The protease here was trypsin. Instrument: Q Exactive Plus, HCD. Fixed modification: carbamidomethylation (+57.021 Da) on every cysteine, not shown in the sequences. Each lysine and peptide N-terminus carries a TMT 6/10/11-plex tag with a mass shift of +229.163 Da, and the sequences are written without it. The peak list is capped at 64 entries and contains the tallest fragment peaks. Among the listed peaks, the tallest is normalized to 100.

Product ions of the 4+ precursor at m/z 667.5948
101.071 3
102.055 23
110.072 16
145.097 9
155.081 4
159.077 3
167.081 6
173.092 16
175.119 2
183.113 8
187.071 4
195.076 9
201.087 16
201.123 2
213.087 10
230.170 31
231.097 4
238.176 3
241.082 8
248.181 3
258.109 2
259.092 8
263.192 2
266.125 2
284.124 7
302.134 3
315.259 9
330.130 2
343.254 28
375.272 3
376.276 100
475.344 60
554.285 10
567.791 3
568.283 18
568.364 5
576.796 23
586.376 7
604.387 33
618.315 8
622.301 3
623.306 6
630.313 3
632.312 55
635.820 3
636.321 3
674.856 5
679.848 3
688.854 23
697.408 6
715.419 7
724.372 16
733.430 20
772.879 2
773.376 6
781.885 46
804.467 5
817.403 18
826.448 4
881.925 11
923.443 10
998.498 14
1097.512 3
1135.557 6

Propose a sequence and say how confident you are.
LPQEEGDHQIADAETAEEVK (high)

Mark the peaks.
[(376.276, "y1"), (475.344, "y2"), (238.176, "y2++"), (604.387, "y3"), (733.430, "y4"), (804.467, "y5"), (343.254, "b1"), (568.364, "b3"), (697.408, "b4"), (826.448, "b5"), (998.498, "b7"), (1135.557, "b8"), (568.283, "b8++"), (632.312, "b9++"), (688.854, "b10++"), (724.372, "b11++"), (781.885, "b12++"), (817.403, "b13++"), (881.925, "b14++"), (586.376, "y3-H2O"), (715.419, "y4-H2O"), (623.306, "b9-H2O++"), (679.848, "b10-H2O++"), (772.879, "b12-H2O++"), (773.376, "b12-NH3++"), (923.443, "b15-H2O++"), (315.259, "a1"), (145.097, "int TA-CO"), (155.081, "int TA-H2O"), (159.077, "int EG-CO"), (173.092, "int TA"), (187.071, "int EG"), (201.087, "int AE"), (213.087, "int ET-H2O"), (231.097, "int ET"), (241.082, "int EE-H2O"), (258.109, "int QE"), (259.092, "int EE"), (266.125, "int HQ"), (284.124, "int AET-H2O"), (302.134, "int AET"), (330.130, "int AEE"), (101.071, "immonium Q"), (102.055, "immonium E"), (110.072, "immonium H"), (230.170, "whole tag")]

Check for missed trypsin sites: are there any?
There are none.

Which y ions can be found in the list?
y1, y2, y3, y4 and y5.

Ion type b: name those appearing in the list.
b1, b3, b4, b5, b7, b8, b9, b10, b11, b12, b13 and b14.